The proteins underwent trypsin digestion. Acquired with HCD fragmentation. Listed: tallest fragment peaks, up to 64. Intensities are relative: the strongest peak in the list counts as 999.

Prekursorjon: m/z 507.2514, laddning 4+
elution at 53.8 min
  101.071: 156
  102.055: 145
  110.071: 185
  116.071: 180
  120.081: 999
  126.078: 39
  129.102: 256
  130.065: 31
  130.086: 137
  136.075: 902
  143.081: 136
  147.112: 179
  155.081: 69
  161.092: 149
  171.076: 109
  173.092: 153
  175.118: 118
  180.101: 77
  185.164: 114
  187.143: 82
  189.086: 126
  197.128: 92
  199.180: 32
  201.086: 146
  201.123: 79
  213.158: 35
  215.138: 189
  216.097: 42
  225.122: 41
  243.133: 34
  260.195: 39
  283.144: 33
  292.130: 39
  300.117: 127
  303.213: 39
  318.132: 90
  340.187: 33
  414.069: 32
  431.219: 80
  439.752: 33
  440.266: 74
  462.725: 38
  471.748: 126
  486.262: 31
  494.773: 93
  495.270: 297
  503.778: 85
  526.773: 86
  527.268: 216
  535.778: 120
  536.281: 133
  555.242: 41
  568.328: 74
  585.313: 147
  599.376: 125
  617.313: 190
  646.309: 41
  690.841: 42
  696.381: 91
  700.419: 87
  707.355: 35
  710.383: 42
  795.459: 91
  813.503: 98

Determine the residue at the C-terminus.
That is lysine (K).

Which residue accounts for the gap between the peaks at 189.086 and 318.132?
The gap equals 129.046 and corresponds to glutamate (E), which has a residue mass of 129.043.

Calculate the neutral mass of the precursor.
The calculation (m/z − 1.00728) × 4 returns 2024.976 Da.

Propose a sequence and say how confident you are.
{"STELTNFYQM(ox)VQQHRK": "confident, 99%"}

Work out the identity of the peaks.
immonium Q 101.071
immonium E 102.055
immonium H 110.071
immonium F 120.081
y1-H2O 129.102
y1-NH3 130.086
immonium Y 136.075
y1 147.112
a2 161.092
b2-H2O 171.076
internal LT-CO 187.143
b2 189.086
internal LT-H2O 197.128
internal LT 215.138
internal TN 216.097
internal EL-H2O 225.122
internal EL 243.133
internal YQ 292.130
b3-H2O 300.117
y2 303.213
b3 318.132
y5-NH3^2 340.187
b4 431.219
y7-CH4SO^2 439.752
y3 440.266
y7^2 471.748
y8-CH4SO^2 503.778
y8-NH3^2 527.268
y8^2 535.778
y8^2 M+1 536.281
y4 568.328
y9-CH4SO^2 585.313
y9^2 617.313
b6 646.309
y10^2 690.841
y5 696.381
y6 795.459

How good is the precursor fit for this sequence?
Error in ppm: +1.3 (calculated m/z 507.2507).